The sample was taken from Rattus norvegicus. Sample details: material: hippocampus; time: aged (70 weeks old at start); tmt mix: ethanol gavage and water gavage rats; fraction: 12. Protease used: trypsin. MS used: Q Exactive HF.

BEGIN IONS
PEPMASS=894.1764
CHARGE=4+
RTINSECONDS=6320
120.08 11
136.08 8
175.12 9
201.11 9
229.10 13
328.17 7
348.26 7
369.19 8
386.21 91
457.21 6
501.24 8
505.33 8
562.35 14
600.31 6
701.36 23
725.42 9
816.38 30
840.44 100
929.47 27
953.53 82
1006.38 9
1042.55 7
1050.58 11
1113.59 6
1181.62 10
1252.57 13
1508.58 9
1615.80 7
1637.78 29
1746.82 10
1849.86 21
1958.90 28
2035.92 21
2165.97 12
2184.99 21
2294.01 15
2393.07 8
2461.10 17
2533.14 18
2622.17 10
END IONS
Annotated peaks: 175.12 y(1), 386.21 y(3), 501.24 y(4), 600.31 y(5), 701.36 y(6), 816.38 y(7), 929.47 y(8), 1042.55 y(9), 1113.59 y(10), 1615.80 y(14), 1849.86 y(16), 2035.92 y(18), 2294.01 y(20), 2393.07 y(21), 505.33 b(2), 562.35 b(3), 725.42 b(4), 840.44 b(5), 953.53 b(6), 1050.58 b(7), 1181.62 b(8), 1958.90 b(15), 2184.99 b(17), 2461.10 b(19), 369.19 y(3)-NH3, 201.11 int(PM-CO), 229.10 int(PM), 328.17 int(PMV), 457.21 int(DLPM), 120.08 imm F, 136.08 imm Y
Putative IDs:
#1 [+304.2071]-SLGYDLPMVEEGEPDPEFEAILDTVDPNR + a sodium ion in place of a proton (+21.982 Da) (site open) (0.90)